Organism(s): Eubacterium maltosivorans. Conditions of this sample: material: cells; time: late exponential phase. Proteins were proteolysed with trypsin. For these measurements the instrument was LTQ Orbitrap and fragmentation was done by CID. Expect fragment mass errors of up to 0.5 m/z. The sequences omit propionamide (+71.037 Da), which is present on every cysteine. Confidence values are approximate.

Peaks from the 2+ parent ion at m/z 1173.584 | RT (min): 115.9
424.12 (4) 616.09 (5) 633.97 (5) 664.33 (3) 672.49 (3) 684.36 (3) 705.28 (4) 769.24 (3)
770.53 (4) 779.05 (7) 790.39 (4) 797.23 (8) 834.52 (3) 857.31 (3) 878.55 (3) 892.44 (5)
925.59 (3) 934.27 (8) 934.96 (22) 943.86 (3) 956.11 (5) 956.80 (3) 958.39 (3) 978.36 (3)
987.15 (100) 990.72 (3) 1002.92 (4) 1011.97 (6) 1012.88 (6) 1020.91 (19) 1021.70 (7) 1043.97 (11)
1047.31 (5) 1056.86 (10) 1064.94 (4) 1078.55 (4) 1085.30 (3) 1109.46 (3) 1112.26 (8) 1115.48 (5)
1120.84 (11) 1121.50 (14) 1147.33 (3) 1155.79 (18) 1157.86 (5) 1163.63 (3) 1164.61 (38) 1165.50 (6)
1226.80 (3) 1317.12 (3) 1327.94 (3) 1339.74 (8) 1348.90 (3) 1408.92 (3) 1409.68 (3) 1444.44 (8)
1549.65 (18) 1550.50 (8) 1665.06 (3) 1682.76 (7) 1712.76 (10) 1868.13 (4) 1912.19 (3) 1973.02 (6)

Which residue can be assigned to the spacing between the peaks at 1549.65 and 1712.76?
With a residue mass of 163.06, tyrosine (Y) matches the gap of 163.11.

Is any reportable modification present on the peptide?
Modifications to report: none.

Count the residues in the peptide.
The peptide is 20 residues long.

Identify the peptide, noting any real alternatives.
EMIPYYPLGVYKDITKEAES, probability 0.99

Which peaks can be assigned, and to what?
616.09 b5-18, 664.33 y6, 769.24 a6, 797.23 b6, 892.44 y8, 987.15 y17^2, 1020.91 b17^2, 1043.97 y18^2, 1056.86 b18^2, 1112.26 b19-18^2, 1121.50 b19^2, 1163.63 b10, 1164.61 parent-18^2, 1339.74 y12, 1549.65 y14, 1550.50 y14 isotope, 1682.76 b14, 1712.76 y15, 1973.02 y17

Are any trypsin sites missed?
2 missed, following K12 and K16.

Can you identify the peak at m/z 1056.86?
m/z 1056.86 is due to b18^2, that is, the first 18 residues (EMIPYYPLGVYKDITKEA), charge 2+.

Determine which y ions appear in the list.
y6, y8, y12, y14, y15, y17 and y18.

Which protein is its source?
2-oxoglutarate oxidoreductase (CPZ25_019425, A0A4V1GMI4), residues 231 to 250.